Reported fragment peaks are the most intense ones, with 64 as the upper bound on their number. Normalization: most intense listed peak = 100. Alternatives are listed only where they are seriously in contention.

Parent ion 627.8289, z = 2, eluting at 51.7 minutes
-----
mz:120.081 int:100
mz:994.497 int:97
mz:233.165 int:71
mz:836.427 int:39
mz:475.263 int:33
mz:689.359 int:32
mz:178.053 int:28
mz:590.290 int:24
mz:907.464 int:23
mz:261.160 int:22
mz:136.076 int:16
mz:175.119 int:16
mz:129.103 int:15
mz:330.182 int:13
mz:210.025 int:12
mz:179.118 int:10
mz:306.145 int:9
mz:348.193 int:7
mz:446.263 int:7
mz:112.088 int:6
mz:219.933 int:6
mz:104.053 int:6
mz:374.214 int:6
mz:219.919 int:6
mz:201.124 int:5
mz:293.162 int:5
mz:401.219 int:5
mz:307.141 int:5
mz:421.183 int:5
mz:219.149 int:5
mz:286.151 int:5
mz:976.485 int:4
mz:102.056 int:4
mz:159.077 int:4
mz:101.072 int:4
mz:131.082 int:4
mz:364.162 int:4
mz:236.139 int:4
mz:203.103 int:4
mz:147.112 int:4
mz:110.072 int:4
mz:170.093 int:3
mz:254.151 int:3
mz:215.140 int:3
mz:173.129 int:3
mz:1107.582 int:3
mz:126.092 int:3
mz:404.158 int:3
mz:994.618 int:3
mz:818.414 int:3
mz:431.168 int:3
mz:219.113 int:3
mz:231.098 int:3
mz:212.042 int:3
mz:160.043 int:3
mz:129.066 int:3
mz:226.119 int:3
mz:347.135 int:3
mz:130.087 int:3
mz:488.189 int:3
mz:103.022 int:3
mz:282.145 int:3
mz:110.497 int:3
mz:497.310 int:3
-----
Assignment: FLSAFVDTAQR
Probability: 99%
Molecular formula: C57H87N15O17 | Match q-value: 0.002 | Organism: Homo sapiens | Neutral mass: 1253.643 Da | Cleavage: one end was not made by the enzyme | Residues the ladder does not order: A9-Q10
Matched peaks: 175.119 -> y1 +R, 374.214 -> y3 +AQ, 475.263 -> y4 +T, 590.290 -> y5 +D, 689.359 -> y6 +V, 836.427 -> y7 +F, 907.464 -> y8 +A, 994.497 -> y9 +S, 1107.582 -> y10 +L, 261.160 -> b2 +FL, 348.193 -> b3 +S, 286.151 -> y2-NH3, 818.414 -> y7-H2O, 976.485 -> y9-H2O, 330.182 -> b3-H2O, 401.219 -> b4-H2O, 233.165 -> a2, 131.082 -> int(SA-CO), 159.077 -> int(SA), 173.129 -> int(LS-CO), 201.124 -> int(LS), 219.113 -> int(AF), 306.145 -> int(SAF), 101.072 -> immonium Q, 112.088 -> immonium R-NH3, 120.081 -> immonium F

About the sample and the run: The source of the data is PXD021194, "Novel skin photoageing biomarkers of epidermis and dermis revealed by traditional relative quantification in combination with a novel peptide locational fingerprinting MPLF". The sample under study is from Homo sapiens. Sample details: material: skin epidermis. Proteolysis: trypsin. The measurements used Q Exactive as the mass spectrometer and HCD for fragmentation.